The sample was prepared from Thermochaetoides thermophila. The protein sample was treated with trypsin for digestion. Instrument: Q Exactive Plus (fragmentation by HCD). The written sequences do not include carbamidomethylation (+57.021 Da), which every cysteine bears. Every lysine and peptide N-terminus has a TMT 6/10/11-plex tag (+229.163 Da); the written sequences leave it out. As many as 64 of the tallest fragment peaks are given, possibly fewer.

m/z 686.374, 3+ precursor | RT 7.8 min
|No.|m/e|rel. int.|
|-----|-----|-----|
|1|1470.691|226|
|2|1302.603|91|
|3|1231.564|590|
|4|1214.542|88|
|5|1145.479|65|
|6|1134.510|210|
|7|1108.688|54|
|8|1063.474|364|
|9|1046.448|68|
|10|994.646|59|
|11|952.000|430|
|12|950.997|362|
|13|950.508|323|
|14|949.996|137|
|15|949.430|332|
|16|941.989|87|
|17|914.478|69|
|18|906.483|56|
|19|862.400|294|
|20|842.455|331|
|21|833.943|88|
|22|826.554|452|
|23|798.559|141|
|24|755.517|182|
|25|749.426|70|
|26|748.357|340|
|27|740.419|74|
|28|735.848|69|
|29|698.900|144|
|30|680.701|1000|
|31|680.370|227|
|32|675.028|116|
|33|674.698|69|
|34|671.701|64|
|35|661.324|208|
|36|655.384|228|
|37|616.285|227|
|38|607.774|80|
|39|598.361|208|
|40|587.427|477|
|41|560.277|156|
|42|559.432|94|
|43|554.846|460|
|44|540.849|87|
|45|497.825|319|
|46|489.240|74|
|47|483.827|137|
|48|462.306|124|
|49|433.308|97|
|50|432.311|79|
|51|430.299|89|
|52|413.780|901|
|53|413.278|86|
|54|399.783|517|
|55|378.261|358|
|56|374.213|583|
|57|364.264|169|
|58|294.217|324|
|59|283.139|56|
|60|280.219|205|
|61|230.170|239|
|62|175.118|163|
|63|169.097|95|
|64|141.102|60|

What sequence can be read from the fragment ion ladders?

The neutral mass is 2056.100 Da for the 3+ precursor at m/z 686.374.

From the C-terminus, the y series, with water plus one proton (19.018) as its origin:
y1 175.118: +156.100 = R
y3 374.213: +199.095 = a gap that may be A + Q (this step gives no order)
y4 489.240: +115.027 = D
y5 560.277: +71.037 = A
y6 661.324: +101.047 = T
y7 748.357: +87.033 = S
y8 862.400: +114.043 = N
y9 949.430: +87.030 = S
y10 1063.474: +114.044 = N
y11 1134.510: +71.036 = A
y12 1231.564: +97.054 = P
y13 1302.603: +71.039 = A
y15 1470.691: +168.088 = a gap that may be A + P (this step gives no order)
MH+ minus the last y ion: 586.42 = K(+229.16) with the terminal +229.16

The b series goes from the N-terminus, and its starting value is a proton (1.007):
b1 587.427: +586.420 = K(+229.16) with the terminal +229.16
b3 755.517: +168.090 = a gap that may be A + P (this step gives no order)
b4 826.554: +71.037 = A
b6 994.646: +168.092 = a gap that may be A + P (this step gives no order)
b7 1108.688: +114.042 = N

So far the sequence reads K{168.090}APANSNSTAD{199.095}R, with masses in place of the unread parts.

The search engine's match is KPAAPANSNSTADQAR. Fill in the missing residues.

168.090 = PA (calculated 168.090)
199.095 = QA (calculated 199.096)
Peptide mass: 2056.107 Da (calculated).

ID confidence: 99%
Fragment matches: 175.118 (y1), 374.213 (y3), 489.240 (y4), 560.277 (y5), 661.324 (y6), 748.357 (y7), 862.400 (y8), 949.430 (y9), 1063.474 (y10), 1134.510 (y11), 1231.564 (y12), 616.285 (y12^2), 1302.603 (y13), 1470.691 (y15), 735.848 (y15^2), 587.427 (b1), 294.217 (b1^2), 755.517 (b3), 378.261 (b3^2), 826.554 (b4), 413.780 (b4^2), 462.306 (b5^2), 994.646 (b6), 497.825 (b6^2), 1108.688 (b7), 554.846 (b7^2), 598.361 (b8^2), 655.384 (b9^2), 698.900 (b10^2), 749.426 (b11^2), 842.455 (b13^2), 906.483 (b14^2), 1046.448 (y10-17), 1214.542 (y12-17), 607.774 (y12-17^2), 740.419 (b11-18^2), 833.943 (b13-17^2), 559.432 (a1), 798.559 (a4), 680.370 (parent-18^3), 680.701 (parent-17^3), 141.102 (int PA-28), 169.097 (int PA), 283.139 (int PAN), 230.170 (cleaved tag)